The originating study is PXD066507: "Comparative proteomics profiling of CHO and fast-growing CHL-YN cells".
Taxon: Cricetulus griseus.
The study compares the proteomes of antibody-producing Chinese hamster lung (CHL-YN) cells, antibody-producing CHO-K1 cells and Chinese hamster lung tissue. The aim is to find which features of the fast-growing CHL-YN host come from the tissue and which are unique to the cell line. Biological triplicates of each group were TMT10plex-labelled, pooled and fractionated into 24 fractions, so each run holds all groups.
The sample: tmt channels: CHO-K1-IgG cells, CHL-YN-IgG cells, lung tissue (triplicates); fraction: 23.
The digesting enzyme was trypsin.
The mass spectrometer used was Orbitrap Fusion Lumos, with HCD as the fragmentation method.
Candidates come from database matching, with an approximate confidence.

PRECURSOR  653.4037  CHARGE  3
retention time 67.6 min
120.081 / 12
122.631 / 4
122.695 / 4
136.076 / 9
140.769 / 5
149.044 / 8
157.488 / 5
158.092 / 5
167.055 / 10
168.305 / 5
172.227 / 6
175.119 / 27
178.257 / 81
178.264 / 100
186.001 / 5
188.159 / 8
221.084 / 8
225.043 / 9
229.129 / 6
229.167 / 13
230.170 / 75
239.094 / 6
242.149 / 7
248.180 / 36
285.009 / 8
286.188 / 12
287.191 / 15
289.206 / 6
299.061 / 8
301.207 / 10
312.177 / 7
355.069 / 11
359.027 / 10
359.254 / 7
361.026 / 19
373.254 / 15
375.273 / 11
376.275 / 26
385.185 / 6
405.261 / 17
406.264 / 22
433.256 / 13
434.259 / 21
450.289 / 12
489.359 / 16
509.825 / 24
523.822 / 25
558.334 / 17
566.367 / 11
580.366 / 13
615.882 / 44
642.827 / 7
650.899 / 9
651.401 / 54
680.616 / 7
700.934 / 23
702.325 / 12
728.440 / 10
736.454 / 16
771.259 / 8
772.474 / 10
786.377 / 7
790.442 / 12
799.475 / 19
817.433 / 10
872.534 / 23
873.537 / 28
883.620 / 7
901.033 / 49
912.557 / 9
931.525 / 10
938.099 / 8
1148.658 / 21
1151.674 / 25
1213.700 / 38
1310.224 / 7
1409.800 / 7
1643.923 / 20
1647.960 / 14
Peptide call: (tmt)-ASK(tmt)PGFLAAVAAVAAR 0.99
Modifications: a TMT 6/10/11-plex tag on the N-terminus and a TMT 6/10/11-plex tag on K3 | Calculated mass: 1957.1879 Da | Precursor error: +0.7 ppm | Bonds covered: 10 of 15 | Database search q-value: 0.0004 | Precursor neutral mass: 1957.189 Da
Peaks accounted for: 120.081 = imm F, 158.092 = y1-17, 175.119 = y1, 229.129 = y2-17, 230.170 = intact tag, 242.149 = internal AAV, 301.207 = b1, 373.254 = b3^2, 450.289 = b5^2, 523.822 = b6^2, 558.334 = y6, 580.366 = b7^2, 615.882 = b8^2, 651.401 = b9^2, 700.934 = b10^2, 728.440 = y8, 736.454 = b11^2, 799.475 = y9, 912.557 = y10, 1213.700 = y13